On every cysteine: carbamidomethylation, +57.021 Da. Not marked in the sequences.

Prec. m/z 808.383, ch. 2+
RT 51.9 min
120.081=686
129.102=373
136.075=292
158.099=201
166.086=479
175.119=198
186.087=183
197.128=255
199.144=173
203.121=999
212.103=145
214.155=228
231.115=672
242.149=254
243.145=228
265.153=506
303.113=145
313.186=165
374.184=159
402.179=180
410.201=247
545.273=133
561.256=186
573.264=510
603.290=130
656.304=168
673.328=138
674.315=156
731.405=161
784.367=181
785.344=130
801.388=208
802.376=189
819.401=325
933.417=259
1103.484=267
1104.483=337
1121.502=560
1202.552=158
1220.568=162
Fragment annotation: 166.086 -> y1 | 265.153 -> y2 | 242.149 -> b2 | 313.186 -> b3 | 819.401 -> b7 | 1121.502 -> b11 | 1220.568 -> b12 | 410.201 -> b4-NH3 | 573.264 -> b5-NH3 | 673.328 -> b6-H2O | 674.315 -> b6-NH3 | 801.388 -> b7-H2O | 802.376 -> b7-NH3 | 933.417 -> b8-NH3 | 1103.484 -> b11-H2O | 1104.483 -> b11-NH3 | 1202.552 -> b12-H2O | 214.155 -> a2 | 186.087 -> internal-AN | 203.121 -> internal-VM-CO | 231.115 -> internal-VM | 303.113 -> internal-MGGG | 120.081 -> F immonium | 136.075 -> Y immonium
ID: QLANYTQMGGGVMVF, confident
Modified residues: none | Elemental formula: C71H110N18O21S2 | Matched intensity: 73% | Residues the ladder does not order: Q1-L2, N4-Q7, M8-G11

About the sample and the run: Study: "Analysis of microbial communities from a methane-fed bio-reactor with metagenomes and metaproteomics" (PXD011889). Recorded for this sample: organism: bioreactor microbial community (Methylocystis, Pseudoxanthomonas, Meiothermus); treatment: methane with selenate as electron acceptor. Digestion enzyme: trypsin. Note that the data were acquired on Q Exactive Plus with HCD fragmentation.